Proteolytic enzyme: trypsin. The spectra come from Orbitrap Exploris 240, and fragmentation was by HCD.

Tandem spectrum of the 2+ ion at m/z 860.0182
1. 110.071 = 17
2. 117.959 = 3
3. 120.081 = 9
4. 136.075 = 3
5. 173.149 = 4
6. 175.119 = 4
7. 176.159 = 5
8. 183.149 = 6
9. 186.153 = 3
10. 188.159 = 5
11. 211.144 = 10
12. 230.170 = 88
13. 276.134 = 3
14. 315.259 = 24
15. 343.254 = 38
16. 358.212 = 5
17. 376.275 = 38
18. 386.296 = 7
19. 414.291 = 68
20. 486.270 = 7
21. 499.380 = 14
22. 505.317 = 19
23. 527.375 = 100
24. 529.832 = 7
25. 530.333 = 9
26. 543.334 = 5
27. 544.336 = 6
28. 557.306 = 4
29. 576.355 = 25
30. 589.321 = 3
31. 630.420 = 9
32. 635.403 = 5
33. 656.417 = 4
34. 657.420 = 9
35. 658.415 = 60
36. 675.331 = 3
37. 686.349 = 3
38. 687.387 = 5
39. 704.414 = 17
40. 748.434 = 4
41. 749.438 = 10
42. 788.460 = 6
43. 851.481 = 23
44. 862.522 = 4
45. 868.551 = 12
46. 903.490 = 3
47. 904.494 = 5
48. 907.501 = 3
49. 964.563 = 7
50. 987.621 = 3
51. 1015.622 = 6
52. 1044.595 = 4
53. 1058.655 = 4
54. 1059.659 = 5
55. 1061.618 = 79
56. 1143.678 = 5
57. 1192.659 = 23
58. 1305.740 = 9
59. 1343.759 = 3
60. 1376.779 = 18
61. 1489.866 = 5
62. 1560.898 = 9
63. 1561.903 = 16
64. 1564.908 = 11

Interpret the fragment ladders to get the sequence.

In neutral form, the 2+ precursor at m/z 860.0182 has a mass of 1718.022 Da.

y ions: C-terminus first, starting mass water plus a proton (19.018):
y1 376.275: +357.257 = K(+229.16)
y2 505.317: +129.042 = E
y3 576.355: +71.038 = A
y4 704.414: +128.059 = Q
y5 851.481: +147.067 = F
y6 964.563: +113.082 = L/I
y7 1061.618: +97.055 = P
y8 1192.659: +131.041 = M
y9 1305.740: +113.081 = L/I
y10 1376.779: +71.039 = A
Gap between the last y ion and the whole peptide (MH+): 342.25 = L/I with the terminal +229.16

Beginning at a proton (1.007), read the b ions from the N-terminus:
b1 343.254: +342.247 = L/I with the terminal +229.16
b2 414.291: +71.037 = A
b3 527.375: +113.084 = L/I
b4 658.415: +131.040 = M
b6 868.551: +210.136 = a mass that would fit L/I + P
b7 1015.622: +147.071 = F
b8 1143.678: +128.056 = Q
b10 1343.759: +200.081 = a mass that would fit A + E
Last b ion to MH+ minus water: 357.26 = K(+229.16)

[TMT6plex]-IALMPLFQAEK[TMT6plex] is the matched peptide, and its calculated mass is 1718.021 Da. These steps cannot tell L from I.

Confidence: 99%
Peak annotations: 376.275: y1, 505.317: y2, 576.355: y3, 704.414: y4, 851.481: y5, 964.563: y6, 1061.618: y7, 1192.659: y8, 1305.740: y9, 1376.779: y10, 343.254: b1, 414.291: b2, 527.375: b3, 658.415: b4, 868.551: b6, 1015.622: b7, 1143.678: b8, 1343.759: b10, 687.387: y4-NH3, 1044.595: y7-NH3, 315.259: a1, 386.296: a2, 499.380: a3, 630.420: a4, 987.621: a7, 183.149: int(PL-CO), 211.144: int(PL), 276.134: int(FQ), 358.212: int(PLF), 486.270: int(PLFQ), 557.306: int(PLFQA), 686.349: int(PLFQAE), 120.081: imm F, 230.170: intact tag